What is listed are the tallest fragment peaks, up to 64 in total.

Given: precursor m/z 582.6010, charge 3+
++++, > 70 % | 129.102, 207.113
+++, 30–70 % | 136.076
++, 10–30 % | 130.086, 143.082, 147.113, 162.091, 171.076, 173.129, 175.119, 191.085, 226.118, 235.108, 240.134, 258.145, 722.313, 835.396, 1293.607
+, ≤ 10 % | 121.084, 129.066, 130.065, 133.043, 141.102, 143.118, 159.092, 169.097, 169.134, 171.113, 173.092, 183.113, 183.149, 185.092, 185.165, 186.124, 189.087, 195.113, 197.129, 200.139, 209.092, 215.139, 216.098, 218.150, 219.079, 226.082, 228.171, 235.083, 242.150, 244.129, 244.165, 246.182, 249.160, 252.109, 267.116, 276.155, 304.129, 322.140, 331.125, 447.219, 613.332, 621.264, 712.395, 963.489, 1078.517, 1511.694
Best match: SFSMTNDKITC(+71.04)GNEK, 90%
Monoisotopic mass: 1744.7760 Da
Mass error: +2.9 ppm
Explained intensity: 51%
Bonds covered: 11 of 14
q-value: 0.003
Protein: Diacylglycerol kinase (PF3D7_1471400, Q8IKC5)
Position in protein: 81-95
Assigned peaks: 129.102 (y1-H2O+) | 130.086 (y1-NH3+) | 147.113 (y1+) | 207.113 (a2+) | 235.108 (b2+) | 258.145 (y2-H2O+) | 276.155 (y2+) | 304.129 (b3-H2O+) | 322.140 (b3+) | 331.125 (internal TND) | 447.219 (y4+) | 621.264 (y5+) | 722.313 (y6+) | 835.396 (y7+) | 963.489 (y8+) | 1078.517 (y9+) | 1293.607 (y11+) | 1511.694 (y13+)

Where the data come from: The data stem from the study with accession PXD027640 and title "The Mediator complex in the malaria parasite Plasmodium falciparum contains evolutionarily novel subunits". The analysed material came from Plasmodium falciparum 3D7. The study asks whether Plasmodium falciparum has a Mediator complex. It identifies interaction partners of the conserved Mediator subunit PfMed31 by co-immunoprecipitation of HA-tagged PfMed31 from parasites, followed by mass spectrometry. Only one pull-down run is deposited. The sample: strain: 3D7; genotype: PfMed31 HA-tagged; treatment: bait: PfMed31-HA. Peptides were produced with trypsin as the protease. Measurements were performed with Q Exactive as the instrument.